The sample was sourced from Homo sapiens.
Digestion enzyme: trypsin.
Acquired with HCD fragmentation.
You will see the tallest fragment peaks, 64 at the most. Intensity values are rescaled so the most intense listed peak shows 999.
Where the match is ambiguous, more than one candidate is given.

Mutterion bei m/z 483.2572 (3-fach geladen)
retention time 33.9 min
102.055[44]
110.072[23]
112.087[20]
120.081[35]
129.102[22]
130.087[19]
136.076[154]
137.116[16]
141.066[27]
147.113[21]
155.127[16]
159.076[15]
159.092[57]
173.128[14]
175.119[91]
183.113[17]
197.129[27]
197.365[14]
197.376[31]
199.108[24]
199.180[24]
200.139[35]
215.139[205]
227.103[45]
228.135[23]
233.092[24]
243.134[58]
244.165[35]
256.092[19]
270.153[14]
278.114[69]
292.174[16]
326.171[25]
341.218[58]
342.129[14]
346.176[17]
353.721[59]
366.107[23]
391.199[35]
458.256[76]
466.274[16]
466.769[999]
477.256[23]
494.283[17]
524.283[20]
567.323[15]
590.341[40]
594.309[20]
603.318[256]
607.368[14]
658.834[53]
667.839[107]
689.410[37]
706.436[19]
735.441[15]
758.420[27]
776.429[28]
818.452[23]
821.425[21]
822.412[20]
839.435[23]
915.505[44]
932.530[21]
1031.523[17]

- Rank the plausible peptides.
  LEGTDPEVLYRR
Confidence: very high

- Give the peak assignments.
  y1	175.119
y3	494.283
y4	607.368
y5	706.436
y5 2+	353.721
y7	932.530
y7 2+	466.769
y8 2+	524.283
y10 2+	603.318
y11 2+	667.839
b2	243.134
y4-NH3	590.341
y5-NH3	689.410
y6-NH3	818.452
y7-NH3	915.505
y7-NH3 2+	458.256
y10-H2O 2+	594.309
y11-H2O 2+	658.834
a2	215.139
precursor-H2O 3+	477.256
internal GT-H2O	141.066
internal GT	159.076
internal PE-CO	199.108
internal PE	227.103
internal PEV	326.171
internal DPE	342.129
internal PEVLYR	758.420
immonium E	102.055
immonium R-NH3	112.087
immonium Y	136.076